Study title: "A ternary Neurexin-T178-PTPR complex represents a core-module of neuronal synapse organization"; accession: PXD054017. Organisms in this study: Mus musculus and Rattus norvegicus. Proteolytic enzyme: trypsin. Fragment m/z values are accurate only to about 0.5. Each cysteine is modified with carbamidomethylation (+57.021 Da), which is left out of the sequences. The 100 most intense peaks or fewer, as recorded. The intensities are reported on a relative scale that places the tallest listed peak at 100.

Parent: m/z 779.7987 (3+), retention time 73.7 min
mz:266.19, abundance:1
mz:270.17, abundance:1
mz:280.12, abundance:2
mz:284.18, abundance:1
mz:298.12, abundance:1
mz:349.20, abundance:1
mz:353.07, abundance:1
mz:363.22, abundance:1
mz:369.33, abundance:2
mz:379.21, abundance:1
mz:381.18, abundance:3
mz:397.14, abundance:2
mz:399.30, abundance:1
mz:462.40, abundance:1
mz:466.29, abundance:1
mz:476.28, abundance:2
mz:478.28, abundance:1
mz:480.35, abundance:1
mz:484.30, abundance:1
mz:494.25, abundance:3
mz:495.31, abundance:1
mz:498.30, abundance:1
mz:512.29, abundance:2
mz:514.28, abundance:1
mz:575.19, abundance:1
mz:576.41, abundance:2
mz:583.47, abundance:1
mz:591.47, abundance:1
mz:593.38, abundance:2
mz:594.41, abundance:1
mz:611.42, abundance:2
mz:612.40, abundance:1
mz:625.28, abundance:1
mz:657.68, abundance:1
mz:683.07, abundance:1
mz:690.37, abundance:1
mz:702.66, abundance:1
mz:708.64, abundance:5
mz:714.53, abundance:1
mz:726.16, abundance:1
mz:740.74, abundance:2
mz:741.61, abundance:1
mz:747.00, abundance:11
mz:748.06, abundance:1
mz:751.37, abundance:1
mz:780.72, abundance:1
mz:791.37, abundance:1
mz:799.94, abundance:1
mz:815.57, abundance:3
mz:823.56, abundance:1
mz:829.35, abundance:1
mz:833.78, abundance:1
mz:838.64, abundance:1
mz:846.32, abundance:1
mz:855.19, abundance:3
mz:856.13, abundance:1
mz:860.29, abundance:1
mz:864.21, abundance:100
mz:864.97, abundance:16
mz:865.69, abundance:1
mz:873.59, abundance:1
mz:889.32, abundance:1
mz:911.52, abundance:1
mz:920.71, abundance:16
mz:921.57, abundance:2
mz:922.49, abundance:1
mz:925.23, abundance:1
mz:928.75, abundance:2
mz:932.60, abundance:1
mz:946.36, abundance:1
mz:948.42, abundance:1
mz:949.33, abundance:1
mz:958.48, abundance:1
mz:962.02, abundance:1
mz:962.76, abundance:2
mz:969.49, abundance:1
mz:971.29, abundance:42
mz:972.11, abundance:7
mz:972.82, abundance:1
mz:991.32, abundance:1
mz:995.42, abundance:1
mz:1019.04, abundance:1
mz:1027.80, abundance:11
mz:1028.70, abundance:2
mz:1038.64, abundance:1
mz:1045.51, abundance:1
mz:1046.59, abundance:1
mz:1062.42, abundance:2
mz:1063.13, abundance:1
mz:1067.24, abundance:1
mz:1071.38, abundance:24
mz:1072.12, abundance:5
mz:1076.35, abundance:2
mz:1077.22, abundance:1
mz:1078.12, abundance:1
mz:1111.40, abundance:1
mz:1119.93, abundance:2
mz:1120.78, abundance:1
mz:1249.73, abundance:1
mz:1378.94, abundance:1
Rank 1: VPSITLPPTFRPLLTIIETTK 0.90
Mods: none
Mass error: +1.0 ppm
Share of listed intensity explained: 66%
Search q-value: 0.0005
Neutral mass: 2336.374 Da
Order taken from the database: P8-K21
Assignments:
ion	m/z
y(14)++	815.57
y(15)++	864.21
y(16)++	920.71
y(17)++	971.29
y(18)++	1027.80
y(19)++	1071.38
y(20)+++	747.00
b(6)+	611.42
y(15)-H2O++	855.19
b(6)-H2O+	593.38
a(4)+	369.33
b(6)-H2O+ iso1	594.41
b(6)+ iso1	612.40